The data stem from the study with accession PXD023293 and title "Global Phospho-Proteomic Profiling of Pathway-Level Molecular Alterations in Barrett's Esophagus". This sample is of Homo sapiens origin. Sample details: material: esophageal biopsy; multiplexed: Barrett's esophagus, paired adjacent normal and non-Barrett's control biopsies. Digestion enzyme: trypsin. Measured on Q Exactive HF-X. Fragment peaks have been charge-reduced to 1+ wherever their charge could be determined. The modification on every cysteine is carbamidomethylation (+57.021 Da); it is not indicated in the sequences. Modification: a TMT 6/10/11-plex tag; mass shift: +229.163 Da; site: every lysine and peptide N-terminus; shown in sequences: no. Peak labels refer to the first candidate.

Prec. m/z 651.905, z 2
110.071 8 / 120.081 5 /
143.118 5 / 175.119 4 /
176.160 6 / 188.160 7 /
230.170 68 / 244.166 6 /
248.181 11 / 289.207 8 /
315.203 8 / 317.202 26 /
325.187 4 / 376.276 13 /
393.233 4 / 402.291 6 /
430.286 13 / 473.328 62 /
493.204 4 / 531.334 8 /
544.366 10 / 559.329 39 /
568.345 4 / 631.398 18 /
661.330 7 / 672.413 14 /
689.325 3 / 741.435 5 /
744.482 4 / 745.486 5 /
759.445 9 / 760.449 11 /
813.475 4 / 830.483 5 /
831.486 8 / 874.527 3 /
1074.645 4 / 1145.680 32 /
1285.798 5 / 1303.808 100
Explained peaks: 230.170 = intact tag; 289.207 = a1; 317.202 = b1; 376.276 = y1; 402.291 = a2; 430.286 = b2; 473.328 = y2; 531.334 = a3; 544.366 = y3; 559.329 = b3; 631.398 = y4; 672.413 = b4; 741.435 = b5-18; 744.482 = y5; 759.445 = b5; 830.483 = b6
Ranked matches: {"SLEISAPK": "99%"}
Modifications: only the fixed ones; Chemical formula: C53[13C]8H105N11[15N]2O17; Calculated monoisotopic mass: 1301.7960 Da; Cleavages seen: 7 of 7; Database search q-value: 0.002; Taxon: Homo sapiens; Residues whose order the peaks leave open: none